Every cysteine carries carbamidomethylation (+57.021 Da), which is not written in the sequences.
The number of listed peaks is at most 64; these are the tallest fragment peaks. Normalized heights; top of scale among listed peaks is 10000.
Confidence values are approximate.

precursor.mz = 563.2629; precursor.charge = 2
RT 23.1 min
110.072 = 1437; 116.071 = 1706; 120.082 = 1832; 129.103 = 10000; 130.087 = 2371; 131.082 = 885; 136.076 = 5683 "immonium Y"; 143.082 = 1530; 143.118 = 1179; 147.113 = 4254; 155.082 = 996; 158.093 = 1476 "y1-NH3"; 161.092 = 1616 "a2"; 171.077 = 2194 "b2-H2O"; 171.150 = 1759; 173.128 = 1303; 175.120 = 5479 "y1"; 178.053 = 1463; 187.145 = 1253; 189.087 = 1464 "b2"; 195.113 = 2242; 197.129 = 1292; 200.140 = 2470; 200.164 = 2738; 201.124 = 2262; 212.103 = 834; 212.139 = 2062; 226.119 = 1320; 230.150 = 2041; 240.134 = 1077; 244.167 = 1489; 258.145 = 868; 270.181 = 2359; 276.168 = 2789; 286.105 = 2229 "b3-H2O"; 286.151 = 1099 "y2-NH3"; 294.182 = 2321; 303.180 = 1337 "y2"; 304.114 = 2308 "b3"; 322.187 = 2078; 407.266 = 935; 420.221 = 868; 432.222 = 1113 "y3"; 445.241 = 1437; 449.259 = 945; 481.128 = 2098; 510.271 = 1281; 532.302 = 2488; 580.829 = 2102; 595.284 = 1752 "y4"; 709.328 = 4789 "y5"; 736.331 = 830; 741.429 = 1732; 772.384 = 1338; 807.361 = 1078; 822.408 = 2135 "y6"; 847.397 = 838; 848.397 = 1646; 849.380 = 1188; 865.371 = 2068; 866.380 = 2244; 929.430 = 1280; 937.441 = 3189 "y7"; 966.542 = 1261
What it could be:
1. STDINYEQR (99%)
PTMs: none
Elemental formula: C46H72N14O19
Monoisotopic mass: 1124.5098 Da
Precursor error: +1.3 ppm
Bonds covered: 7 of 8
Protein match: Tetratricopeptide repeat protein 14 (GEV33_012922, A0A8J6H9V0)

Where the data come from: Sample species: Tenebrio molitor. Conditions of this sample: material: ovary; time: 1 days post-eclosion. Peptides were generated by digestion with trypsin. Precursors were fragmented using HCD; instrument: Q Exactive HF.